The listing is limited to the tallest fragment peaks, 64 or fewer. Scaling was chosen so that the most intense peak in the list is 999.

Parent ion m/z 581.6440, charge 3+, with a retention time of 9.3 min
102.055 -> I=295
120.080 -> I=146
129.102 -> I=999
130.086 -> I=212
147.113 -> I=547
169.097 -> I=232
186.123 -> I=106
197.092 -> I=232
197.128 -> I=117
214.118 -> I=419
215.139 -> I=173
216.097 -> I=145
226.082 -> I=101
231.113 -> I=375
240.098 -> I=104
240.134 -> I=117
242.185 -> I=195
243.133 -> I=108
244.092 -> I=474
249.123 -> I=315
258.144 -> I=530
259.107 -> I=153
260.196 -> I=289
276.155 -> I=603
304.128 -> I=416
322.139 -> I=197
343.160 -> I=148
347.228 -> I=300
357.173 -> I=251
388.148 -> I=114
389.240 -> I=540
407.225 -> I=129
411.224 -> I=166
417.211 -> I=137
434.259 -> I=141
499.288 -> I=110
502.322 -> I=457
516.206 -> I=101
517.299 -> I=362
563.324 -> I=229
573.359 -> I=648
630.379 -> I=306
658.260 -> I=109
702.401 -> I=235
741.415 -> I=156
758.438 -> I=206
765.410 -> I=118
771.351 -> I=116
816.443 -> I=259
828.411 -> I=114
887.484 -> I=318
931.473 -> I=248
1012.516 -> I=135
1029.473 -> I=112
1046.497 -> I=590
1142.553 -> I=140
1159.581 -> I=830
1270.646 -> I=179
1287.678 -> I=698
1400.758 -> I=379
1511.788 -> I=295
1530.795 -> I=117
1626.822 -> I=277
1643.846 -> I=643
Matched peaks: 102.055 = imm. E | 129.102 = y(1)-H2O+ | 130.086 = y(1)-NH3+ | 147.113 = y(1)+ | 186.123 = a(2)+ | 197.092 = b(2)-NH3+ | 214.118 = b(2)+ | 215.139 = internal EL-CO | 216.097 = internal NE-CO | 226.082 = internal NE-H2O | 242.185 = internal LK | 243.133 = internal EL | 244.092 = internal NE | 258.144 = y(2)-H2O+ | 276.155 = y(2)+ | 343.160 = b(3)+ | 389.240 = y(3)+ | 502.322 = y(4)+ | 573.359 = y(5)+ | 702.401 = y(6)+ | 765.410 = y(13)++ | 816.443 = y(7)+ | 931.473 = y(8)+ | 1029.473 = y(9)-NH3+ | 1046.497 = y(9)+ | 1142.553 = y(10)-NH3+ | 1159.581 = y(10)+ | 1270.646 = y(11)-NH3+ | 1287.678 = y(11)+ | 1400.758 = y(12)+ | 1511.788 = y(13)-H2O+ | 1626.822 = y(14)-NH3+ | 1643.846 = y(14)+
First choice: VNELKLDDNEALIEK (high)
Formula: C75H127N19O28
Calculated monoisotopic mass: 1741.9098 Da
Precursor error: +0.2 ppm
Backbone bonds with an ion: 14 of 14
Neutral mass: 1741.910 Da
Probably mixed in: EFEQIEQLK [z=2] - 260.196 = y(2)+ | 517.299 = y(4)+ | 630.379 = y(5)+ | 758.438 = y(6)+ | 887.484 = y(7)+

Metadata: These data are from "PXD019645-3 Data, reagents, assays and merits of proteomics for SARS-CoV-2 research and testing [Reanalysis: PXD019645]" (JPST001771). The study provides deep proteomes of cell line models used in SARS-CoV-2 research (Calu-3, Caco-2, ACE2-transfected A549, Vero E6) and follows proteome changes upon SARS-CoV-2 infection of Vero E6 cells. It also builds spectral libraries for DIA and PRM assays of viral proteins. Experimental condition: material: cells. The proteins underwent trypsin digestion. The data come from Orbitrap Fusion Lumos.